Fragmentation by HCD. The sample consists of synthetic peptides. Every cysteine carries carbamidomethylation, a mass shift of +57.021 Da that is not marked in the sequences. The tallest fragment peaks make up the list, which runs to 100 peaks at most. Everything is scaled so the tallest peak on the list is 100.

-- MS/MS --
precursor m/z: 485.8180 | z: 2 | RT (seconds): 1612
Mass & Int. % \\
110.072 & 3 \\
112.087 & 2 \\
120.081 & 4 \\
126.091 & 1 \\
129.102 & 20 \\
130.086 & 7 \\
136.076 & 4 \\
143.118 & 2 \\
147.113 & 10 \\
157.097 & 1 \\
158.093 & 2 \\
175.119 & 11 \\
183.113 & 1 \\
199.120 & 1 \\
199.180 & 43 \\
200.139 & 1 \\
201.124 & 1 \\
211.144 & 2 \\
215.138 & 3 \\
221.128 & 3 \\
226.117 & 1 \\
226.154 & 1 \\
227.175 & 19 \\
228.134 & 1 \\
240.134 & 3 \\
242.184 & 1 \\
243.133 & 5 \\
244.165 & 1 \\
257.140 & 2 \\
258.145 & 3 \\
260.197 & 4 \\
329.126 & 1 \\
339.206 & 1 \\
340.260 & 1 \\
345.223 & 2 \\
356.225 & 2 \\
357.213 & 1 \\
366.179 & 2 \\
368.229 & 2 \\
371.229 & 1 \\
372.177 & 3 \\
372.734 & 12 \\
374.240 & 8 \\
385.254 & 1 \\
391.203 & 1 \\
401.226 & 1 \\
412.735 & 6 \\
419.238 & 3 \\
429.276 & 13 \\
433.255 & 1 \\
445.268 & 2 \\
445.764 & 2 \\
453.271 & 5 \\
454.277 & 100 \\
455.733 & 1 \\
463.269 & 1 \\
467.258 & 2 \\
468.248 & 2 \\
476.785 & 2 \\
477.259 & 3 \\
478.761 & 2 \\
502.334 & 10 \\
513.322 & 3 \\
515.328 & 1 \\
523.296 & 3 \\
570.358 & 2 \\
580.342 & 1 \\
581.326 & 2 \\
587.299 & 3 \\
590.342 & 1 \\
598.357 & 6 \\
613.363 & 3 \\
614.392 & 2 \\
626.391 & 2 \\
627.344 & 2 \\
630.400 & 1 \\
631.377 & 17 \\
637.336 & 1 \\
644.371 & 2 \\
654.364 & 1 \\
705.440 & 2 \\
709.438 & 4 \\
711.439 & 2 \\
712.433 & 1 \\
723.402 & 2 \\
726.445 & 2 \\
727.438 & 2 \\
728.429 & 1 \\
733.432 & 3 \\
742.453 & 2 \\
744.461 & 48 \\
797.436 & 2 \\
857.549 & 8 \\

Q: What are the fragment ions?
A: 147.113: y1, 260.197: y2, 374.240: y3, 502.334: y4, 631.377: y5, 744.461: y6, 372.734: y6++, 857.549: y7, 429.276: y7++, 227.175: b2, 340.260: b3, 711.439: b6, 356.225: b6++, 129.102: y1-H2O, 130.086: y1-NH3, 242.184: y2-H2O, 357.213: y3-NH3, 613.363: y5-H2O, 726.445: y6-H2O, 727.438: y6-NH3, 199.180: a2, 200.139: int(NL-CO), 215.138: int(LE-CO), 228.134: int(NL), 240.134: int(EK-H2O), 243.133: int(LE), 258.145: int(EK), 371.229: int(LEK)

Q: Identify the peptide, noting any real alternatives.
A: LLLEKNLK, very strong, 99%

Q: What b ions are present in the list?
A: b2, b3 and b6.

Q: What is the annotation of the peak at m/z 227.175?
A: The annotation at m/z 227.175 is b2, which stands for the first 2 residues (LL), charge 1+.